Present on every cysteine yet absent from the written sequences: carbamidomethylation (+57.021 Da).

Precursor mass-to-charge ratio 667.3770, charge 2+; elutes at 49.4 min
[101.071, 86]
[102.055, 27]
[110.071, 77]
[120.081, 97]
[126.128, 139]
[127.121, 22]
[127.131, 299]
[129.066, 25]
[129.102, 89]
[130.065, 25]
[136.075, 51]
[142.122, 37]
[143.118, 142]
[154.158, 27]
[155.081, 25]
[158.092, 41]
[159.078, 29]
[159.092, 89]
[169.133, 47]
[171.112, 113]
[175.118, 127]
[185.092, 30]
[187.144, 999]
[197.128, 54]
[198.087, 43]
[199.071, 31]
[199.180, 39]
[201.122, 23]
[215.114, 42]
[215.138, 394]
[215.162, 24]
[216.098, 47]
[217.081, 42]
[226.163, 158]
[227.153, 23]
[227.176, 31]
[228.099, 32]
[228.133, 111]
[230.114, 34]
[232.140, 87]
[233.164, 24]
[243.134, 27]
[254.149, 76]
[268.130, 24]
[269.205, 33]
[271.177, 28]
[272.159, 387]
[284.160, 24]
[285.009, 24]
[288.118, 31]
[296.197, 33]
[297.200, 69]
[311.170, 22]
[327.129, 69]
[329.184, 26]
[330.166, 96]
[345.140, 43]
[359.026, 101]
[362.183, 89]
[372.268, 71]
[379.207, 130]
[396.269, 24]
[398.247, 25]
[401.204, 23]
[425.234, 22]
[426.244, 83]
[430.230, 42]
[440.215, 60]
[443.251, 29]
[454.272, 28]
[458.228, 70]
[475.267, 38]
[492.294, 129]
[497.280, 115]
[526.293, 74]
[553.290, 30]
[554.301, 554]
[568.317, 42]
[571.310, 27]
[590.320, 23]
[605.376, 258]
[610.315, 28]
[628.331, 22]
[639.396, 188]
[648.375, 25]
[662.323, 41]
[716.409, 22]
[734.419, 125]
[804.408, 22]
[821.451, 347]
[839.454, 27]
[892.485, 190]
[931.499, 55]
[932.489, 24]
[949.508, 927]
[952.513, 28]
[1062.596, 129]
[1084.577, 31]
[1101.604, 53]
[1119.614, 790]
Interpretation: TLGLGASELLFGR
Estimated probability: 0.99
Also possible: nothing close
Modifications: none | Molecular formula: C60H100N16O18 | Calculated monoisotopic mass: 1332.7402 Da | Error: -0.5 ppm | Matched intensity: 66% | Taxon: Actinosynnema pretiosum | Precursor neutral mass: 1332.739 Da
Peak assignments: y1 175.118, y2 232.140, y3 379.207, y4 492.294, y5 605.376, y6 734.419, y7 821.451, y8 892.485, y9 949.508, y10 1062.596, y11 1119.614, b2 215.138, b3 272.159, y1-NH3 158.092, y2-NH3 215.114, y3-NH3 362.183, y6-H2O 716.409, y9-H2O 931.499, y9-NH3 932.489, y11-H2O 1101.604, b2-H2O 197.128, b3-H2O 254.149, a2 187.144, internal GA-CO 101.071, internal GA 129.066, internal LG-CO 143.118, internal AS 159.078, internal LG 171.112, internal GAS-H2O 198.087, internal SE-H2O 199.071, internal LL-CO 199.180, internal GAS 216.098, internal SE 217.081, internal LL 227.176, internal GLG 228.133, internal EL 243.134, internal ASE 288.118, internal SEL 330.166, internal GASE 345.140, internal ASEL 401.204, internal SELL 443.251, Imm-E 102.055, Imm-F 120.081

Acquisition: The analysed material came from Actinosynnema pretiosum. Proteins were subjected to digestion with trypsin. MS instrument: Orbitrap Fusion Lumos | fragmentation: HCD.